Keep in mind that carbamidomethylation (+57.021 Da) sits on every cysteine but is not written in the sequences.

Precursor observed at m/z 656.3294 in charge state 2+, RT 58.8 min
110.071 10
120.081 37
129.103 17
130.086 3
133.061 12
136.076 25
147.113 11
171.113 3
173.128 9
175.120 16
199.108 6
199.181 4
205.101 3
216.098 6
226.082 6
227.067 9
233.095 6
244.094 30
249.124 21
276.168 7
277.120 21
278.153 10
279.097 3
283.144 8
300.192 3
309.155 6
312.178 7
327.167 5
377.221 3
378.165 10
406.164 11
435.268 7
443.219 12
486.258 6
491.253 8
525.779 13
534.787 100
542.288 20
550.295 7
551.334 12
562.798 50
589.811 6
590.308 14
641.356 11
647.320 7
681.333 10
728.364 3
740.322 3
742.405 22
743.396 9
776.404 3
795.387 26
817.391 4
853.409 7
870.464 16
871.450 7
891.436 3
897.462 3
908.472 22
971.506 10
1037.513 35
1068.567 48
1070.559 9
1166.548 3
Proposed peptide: DQPTQTVVMHR
P(correct): 0.99
Mods: none
Formula: C54H90N18O18S
Monoisotopic mass: 1310.6401 Da
Precursor error: +3.1 ppm
Backbone bonds with an ion: 9 of 10
Measured neutral mass: 1310.644 Da
Peaks accounted for: 175.120 y1 | 312.178 y2 | 443.219 y3 | 542.288 y4 | 641.356 y5 | 742.405 y6 | 870.464 y7 | 971.506 y8 | 486.258 y8++ | 1068.567 y9 | 534.787 y9++ | 244.094 b2 | 525.779 y9-H2O++ | 589.811 y10-H2O++ | 590.308 y10-NH3++ | 226.082 b2-H2O | 227.067 b2-NH3 | 216.098 a2 | 647.320 p-H2O++ | 171.113 PT-CO internal | 199.108 PT internal | 300.192 TVV internal | 309.155 QPT-H2O internal | 327.167 QPT internal | 110.071 H immonium

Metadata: Organism of origin: Homo sapiens. Spectra were acquired by HCD fragmentation.